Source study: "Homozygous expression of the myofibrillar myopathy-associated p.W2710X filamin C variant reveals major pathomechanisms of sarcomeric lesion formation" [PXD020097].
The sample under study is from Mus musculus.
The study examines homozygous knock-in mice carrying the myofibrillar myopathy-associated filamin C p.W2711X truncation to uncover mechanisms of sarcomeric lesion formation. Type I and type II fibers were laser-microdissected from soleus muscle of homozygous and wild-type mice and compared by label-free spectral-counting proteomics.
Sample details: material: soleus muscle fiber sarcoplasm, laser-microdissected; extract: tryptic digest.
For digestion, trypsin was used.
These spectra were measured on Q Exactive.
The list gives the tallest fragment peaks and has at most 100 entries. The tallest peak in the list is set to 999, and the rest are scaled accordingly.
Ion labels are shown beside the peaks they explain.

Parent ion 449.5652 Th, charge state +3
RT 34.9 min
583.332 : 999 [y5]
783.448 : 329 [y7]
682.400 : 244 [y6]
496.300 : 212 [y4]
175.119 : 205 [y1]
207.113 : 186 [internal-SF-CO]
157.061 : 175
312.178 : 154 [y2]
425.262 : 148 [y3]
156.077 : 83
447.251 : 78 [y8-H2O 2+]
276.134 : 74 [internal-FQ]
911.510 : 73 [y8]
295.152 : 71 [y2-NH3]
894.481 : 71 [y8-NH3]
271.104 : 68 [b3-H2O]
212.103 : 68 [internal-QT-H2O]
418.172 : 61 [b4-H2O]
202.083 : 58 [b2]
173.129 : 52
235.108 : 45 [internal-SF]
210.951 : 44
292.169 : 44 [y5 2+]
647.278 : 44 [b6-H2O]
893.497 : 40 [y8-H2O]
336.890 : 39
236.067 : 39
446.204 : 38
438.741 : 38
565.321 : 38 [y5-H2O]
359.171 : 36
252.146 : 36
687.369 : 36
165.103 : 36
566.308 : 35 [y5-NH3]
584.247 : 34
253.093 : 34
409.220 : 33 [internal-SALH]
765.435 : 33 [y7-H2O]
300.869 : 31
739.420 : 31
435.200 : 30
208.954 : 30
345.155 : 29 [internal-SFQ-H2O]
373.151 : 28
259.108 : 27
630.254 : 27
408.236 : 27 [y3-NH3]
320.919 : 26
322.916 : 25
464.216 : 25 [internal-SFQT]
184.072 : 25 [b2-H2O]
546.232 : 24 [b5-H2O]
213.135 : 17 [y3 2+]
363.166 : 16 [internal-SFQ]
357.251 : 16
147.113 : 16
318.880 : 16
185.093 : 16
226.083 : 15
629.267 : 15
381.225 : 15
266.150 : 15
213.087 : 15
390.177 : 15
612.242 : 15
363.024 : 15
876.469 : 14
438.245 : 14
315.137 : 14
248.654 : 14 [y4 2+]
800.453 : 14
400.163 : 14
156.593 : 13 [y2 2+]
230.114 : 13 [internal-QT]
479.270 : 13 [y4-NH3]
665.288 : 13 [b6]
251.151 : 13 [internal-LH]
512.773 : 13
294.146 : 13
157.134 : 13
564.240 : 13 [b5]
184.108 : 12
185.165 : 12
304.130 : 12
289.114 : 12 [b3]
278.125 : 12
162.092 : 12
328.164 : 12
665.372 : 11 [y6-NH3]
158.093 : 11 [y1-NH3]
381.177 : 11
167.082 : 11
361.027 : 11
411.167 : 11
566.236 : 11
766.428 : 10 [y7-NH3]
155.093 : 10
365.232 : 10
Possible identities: {"[+57.0215]-GSSFQTVSALHR": "75%"}